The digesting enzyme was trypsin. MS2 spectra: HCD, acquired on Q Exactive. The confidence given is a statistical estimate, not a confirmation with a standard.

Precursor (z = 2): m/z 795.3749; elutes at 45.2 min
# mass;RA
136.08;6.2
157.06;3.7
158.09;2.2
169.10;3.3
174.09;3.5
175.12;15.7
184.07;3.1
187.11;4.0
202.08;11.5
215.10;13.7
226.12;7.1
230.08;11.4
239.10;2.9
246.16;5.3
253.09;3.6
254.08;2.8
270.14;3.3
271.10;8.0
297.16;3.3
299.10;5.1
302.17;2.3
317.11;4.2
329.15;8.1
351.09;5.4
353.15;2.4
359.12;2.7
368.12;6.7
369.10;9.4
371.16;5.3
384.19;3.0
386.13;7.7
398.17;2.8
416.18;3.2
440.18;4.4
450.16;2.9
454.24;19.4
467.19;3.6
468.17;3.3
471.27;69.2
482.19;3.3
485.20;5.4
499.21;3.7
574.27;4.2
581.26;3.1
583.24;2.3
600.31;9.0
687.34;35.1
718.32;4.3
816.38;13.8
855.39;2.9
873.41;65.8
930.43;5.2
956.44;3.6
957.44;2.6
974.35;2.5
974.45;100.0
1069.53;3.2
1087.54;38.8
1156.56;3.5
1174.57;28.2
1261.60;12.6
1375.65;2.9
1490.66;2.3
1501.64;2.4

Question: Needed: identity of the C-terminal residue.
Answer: It is arginine (R).

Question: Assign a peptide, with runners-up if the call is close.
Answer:
#1 VDNSSLTGEAEPQSR: 99%

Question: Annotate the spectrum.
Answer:
y1-NH3 158.09
int NS-CO 174.09
y1 175.12
int NS-H2O 184.07
a2 187.11
int NS 202.08
b2 215.10
int PQ 226.12
int DN 230.08
int DNS-H2O 299.10
int SLT 302.17
int DNS 317.11
b3 329.15
b4-H2O 398.17
b4 416.18
b5-H2O 485.20
y6 687.34
y7 816.38
y8-H2O 855.39
y8 873.41
y9-NH3 957.44
y10-H2O 1069.53
y10 1087.54
y11-H2O 1156.56
y11 1174.57
y12 1261.60
y13 1375.65
y14 1490.66

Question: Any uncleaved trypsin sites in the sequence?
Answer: None present.

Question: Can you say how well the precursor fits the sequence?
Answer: m/z calculated: 795.3737. Resulting error: +1.5 ppm.

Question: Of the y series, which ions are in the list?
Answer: y1, y6, y7, y8, y10, y11, y12, y13 and y14.

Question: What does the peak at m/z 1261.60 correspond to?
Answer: What appears at m/z 1261.60 is y12, namely the last 12 residues (SSLTGEAEPQSR), charge 1+.